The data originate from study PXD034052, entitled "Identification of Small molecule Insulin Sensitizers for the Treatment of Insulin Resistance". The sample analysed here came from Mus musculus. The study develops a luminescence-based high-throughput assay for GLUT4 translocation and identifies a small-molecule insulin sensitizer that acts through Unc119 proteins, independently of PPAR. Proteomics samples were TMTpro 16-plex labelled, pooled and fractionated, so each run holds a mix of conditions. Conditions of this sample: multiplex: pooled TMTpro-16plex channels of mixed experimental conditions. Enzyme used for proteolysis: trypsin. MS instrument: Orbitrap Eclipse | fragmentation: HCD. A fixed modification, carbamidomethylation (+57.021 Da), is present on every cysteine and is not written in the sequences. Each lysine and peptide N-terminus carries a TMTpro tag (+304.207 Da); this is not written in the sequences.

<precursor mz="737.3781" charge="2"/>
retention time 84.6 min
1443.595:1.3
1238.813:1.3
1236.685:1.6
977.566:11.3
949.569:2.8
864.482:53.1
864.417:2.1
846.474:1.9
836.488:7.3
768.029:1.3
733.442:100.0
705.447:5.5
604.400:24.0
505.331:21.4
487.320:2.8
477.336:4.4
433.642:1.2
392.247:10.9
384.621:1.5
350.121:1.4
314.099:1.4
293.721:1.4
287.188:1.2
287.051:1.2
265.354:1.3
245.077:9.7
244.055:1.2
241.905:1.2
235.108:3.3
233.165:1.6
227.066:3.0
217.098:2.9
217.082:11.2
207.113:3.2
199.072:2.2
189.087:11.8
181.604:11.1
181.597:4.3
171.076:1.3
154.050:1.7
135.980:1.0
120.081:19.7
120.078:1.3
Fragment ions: 350.12 [y3]; 392.25 [b1]; 505.33 [b2]; 604.40 [b3]; 733.44 [b4]; 864.48 [b5]; 977.57 [b6]; 245.08 [y2-H2O]; 487.32 [b2-H2O]; 846.47 [b5-H2O]; 477.34 [a2]; 705.45 [a4]; 836.49 [a5]; 949.57 [a6]; 189.09 [internal-SE-CO]; 199.07 [internal-SE-H2O]; 207.11 [internal-FS-CO]; 217.08 [internal-SE]; 217.10 [internal-FS-H2O]; 235.11 [internal-FS]; 120.08 [imm(F)]
Likeliest peptide: SLVEMIFSED
Certainty: confident, 99%
Mods: only the fixed ones; Monoisotopic mass: 1472.7393 Da; Bonds covered: 7 of 9; From protein: Thioredoxin domain-containing protein 17 (Txndc17, Q9CQM5); Protein positions: 114-123; Termini: one end was not made by the enzyme; Stretches of unproven order: S8-D10